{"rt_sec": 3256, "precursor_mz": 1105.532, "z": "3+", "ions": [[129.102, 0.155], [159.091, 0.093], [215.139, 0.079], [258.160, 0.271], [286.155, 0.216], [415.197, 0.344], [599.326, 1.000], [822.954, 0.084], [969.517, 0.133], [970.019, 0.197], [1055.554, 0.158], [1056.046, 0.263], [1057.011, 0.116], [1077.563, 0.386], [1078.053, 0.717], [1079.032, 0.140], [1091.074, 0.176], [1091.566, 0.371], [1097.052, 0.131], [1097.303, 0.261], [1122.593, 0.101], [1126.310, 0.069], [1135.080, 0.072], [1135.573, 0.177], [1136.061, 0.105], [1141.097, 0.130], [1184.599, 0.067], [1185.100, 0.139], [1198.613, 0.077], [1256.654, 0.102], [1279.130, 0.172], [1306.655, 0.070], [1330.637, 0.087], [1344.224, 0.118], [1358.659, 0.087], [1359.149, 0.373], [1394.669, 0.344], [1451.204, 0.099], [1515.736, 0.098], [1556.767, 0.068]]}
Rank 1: WVEIAGCGMVDPNVFEAVDRELGLDPGAQAR
P(correct): 60%
Neutral mass: 3313.574 Da
Peak labels: 1077.563 is y20^2; 1135.080 is y21^2 +D; 1184.599 is y22^2 +V; 286.155 is b2 +WV; 415.197 is b3 +E; 599.326 is b5 +IA; 1358.659 is b25^2; 258.160 is a2; 159.091 is W immonium; 1135.573 is y21^2 iso1; 1185.100 is y22^2 iso1

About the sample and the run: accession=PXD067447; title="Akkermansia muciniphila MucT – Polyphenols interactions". The origin of the sample is Akkermansia muciniphila ATCC BAA-835. Sample details: strain: MucT (ATCC BAA-835); material: cells; medium: basal medium; treatment: vehicle control; time: 12 h. The protease used was trypsin. Spectra were acquired by HCD fragmentation; the instrument was Orbitrap Exploris 480.